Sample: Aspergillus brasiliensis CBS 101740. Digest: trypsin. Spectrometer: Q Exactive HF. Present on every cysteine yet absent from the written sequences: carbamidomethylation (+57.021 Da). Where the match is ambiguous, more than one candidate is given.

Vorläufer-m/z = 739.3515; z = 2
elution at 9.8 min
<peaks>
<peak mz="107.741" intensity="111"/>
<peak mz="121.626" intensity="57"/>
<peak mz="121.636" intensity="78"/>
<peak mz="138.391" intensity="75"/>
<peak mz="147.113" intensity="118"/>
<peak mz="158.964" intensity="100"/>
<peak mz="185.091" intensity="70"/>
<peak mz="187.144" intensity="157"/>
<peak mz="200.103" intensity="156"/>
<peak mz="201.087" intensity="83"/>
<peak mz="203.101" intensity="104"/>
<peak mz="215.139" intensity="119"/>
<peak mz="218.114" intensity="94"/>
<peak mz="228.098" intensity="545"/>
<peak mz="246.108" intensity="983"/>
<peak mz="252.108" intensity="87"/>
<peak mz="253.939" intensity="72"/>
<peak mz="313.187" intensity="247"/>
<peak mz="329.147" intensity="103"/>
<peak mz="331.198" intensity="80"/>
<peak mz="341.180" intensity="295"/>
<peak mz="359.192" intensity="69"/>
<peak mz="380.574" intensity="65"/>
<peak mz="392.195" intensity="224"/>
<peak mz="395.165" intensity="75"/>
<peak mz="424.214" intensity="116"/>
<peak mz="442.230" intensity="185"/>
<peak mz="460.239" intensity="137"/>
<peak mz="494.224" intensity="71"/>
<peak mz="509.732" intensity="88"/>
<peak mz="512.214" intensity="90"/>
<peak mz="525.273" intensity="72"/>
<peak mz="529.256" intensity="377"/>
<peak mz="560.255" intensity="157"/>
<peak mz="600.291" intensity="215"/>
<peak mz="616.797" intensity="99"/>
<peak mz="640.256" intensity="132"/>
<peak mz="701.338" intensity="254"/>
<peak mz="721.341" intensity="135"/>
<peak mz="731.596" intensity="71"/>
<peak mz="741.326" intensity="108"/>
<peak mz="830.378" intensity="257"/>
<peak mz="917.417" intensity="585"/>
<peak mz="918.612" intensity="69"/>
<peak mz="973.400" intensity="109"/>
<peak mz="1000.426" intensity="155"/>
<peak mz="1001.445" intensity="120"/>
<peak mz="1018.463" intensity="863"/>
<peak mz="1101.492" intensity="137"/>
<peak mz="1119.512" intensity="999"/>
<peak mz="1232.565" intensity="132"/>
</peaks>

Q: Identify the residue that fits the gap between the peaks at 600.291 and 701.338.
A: The match is threonine (T): gap 101.047, residue mass 101.048.

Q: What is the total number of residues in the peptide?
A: 14 residues.

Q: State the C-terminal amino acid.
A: Lysine (K).

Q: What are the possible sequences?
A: SGTLTTSETAHNMK
Confidence in the match: 0.99

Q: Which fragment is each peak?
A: {"y1": 147.113, "y3": 392.195, "y4": 529.256, "y5": 600.291, "y6": 701.338, "y7": 830.378, "y8": 917.417, "y9": 1018.463, "y9(2+)": 509.732, "y10": 1119.512, "y10(2+)": 560.255, "y11(2+)": 616.797, "b3": 246.108, "b4": 359.192, "b5": 460.239, "y9-NH3": 1001.445, "y10-H2O": 1101.492, "b3-H2O": 228.098, "b4-H2O": 341.180, "b5-H2O": 442.230, "a3": 218.114, "a4": 331.198, "internal TT-H2O": 185.091, "internal TL-CO": 187.144, "internal TT": 203.101, "internal TL": 215.139, "internal HN": 252.108}

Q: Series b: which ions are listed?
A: b3, b4 and b5.

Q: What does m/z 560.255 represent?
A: m/z 560.255 represents y10(2+), namely the last 10 residues (TTSETAHNMK), charge 2+.